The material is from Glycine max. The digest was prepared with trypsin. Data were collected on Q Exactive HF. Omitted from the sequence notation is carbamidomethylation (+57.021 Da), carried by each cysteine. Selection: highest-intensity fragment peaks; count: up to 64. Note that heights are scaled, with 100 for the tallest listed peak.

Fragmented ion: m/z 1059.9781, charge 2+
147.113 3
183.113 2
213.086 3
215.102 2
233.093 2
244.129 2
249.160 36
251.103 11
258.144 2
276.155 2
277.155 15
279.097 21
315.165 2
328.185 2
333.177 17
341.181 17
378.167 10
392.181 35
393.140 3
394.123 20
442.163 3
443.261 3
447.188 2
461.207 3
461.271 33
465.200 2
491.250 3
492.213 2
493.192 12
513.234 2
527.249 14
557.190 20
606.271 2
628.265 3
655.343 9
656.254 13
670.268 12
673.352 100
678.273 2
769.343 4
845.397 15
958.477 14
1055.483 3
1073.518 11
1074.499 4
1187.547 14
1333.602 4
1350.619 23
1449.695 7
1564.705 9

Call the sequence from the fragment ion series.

From precursor m/z 1059.9781 and charge 2+, the neutral mass comes to 2117.942 Da.

Beginning at water plus a proton (19.018), read the y ions from the C-terminus:
y1 147.113: +128.095 = K
y2 276.155: +129.042 = E
y3 333.177: +57.022 = G
y4 461.271: +128.094 = K
y6 673.352: +212.081 = possibly D + P
y8 845.397: +172.045 = possibly D + G
y9 958.477: +113.080 = L/I
y10 1073.518: +115.041 = D
y11 1187.547: +114.029 = N
y12 1350.619: +163.072 = Y
y13 1449.695: +99.076 = V
y14 1564.705: +115.010 = D
Difference between MH+ and the last y ion: 554.24 = a gap, not read here

Reading from the N-terminal end, the b series starts at a proton (1.007):
b2 277.155: +276.148 = possibly L/I + Y
b3 392.181: +115.026 = D
b5 670.268: +278.087 = possibly D + Y, or M + M(+15.99)
b6 769.343: +99.075 = V

The complement of y 1564.705 lies 163.07 from b 392.181: Y

Combined: (276.148 Da)DYDVYNDL(172.045 Da)(212.081 Da)KGEK. These steps give only the mass of each gap. L = Leu or Ile.

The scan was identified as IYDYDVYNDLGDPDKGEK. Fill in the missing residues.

The gap of 276.148 is IY, calculated 276.147.
The gap of 172.045 is GD, calculated 172.048.
The gap of 212.081 is PD, calculated 212.080.
The peptide's calculated mass is 2117.943 Da.

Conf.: very strong, 99%
Peak labels: 147.113 (y1), 213.086 (internal DP), 215.102 (internal DV), 244.129 (internal DK), 249.160 (a2), 251.103 (internal YD-CO), 258.144 (y2-H2O), 276.155 (y2), 277.155 (b2), 279.097 (internal YD), 315.165 (y3-H2O), 333.177 (y3), 341.181 (internal PDK), 378.167 (internal YDV), 392.181 (b3), 393.140 (internal YND), 394.123 (internal DYD), 442.163 (internal YDY), 443.261 (y4-H2O), 461.271 (y4), 493.192 (internal DYDV), 527.249 (internal PDKGE), 557.190 (internal YDYD), 655.343 (y6-H2O), 670.268 (b5), 673.352 (y6), 769.343 (b6), 845.397 (y8), 958.477 (y9), 1055.483 (y10-H2O), 1073.518 (y10), 1187.547 (y11), 1333.602 (y12-NH3), 1350.619 (y12), 1449.695 (y13), 1564.705 (y14)